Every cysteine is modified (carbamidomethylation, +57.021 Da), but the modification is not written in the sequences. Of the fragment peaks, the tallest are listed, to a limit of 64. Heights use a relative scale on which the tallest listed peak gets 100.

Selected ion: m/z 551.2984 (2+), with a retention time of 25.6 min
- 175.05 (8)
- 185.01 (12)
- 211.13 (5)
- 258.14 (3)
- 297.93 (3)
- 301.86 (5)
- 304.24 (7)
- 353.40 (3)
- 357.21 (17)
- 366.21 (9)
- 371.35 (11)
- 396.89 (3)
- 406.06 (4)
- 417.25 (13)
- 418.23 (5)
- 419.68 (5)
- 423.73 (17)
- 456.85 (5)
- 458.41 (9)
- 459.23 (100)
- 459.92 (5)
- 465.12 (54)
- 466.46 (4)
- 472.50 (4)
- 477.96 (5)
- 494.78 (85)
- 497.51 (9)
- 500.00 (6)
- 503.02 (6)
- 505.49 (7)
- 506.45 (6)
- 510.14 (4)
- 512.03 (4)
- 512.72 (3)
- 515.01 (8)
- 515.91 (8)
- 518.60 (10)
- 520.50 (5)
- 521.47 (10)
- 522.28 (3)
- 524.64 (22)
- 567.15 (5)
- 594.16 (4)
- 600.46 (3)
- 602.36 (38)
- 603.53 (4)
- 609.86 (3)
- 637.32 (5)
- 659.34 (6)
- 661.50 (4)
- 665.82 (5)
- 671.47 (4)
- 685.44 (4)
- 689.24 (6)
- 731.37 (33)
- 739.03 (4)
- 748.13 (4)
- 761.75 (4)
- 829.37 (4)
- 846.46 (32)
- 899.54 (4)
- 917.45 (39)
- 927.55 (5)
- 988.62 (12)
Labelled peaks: y1 175.05, b2 185.01, y2 304.24, y6-H2O++ 357.21, y6++ 366.21, b4 371.35, y3 417.25, y3 isotope 418.23, y7++ 423.73, y8++ 459.23, y9++ 494.78, y5 602.36, y5 isotope 603.53, b7 685.44, y6 731.37, y7-NH3 829.37, y7 846.46, y8 917.45, b9 927.55, y9 988.62
Top candidate: LAADT[Formyl]GKLER, 90%
Precursor mass error: -0.3 ppm
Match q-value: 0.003
Order not fixed by the main ion series: G6-K7

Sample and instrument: Peptides were produced with trypsin as the protease. Fragments were measured at unit resolution, so match them within 0.5 m/z.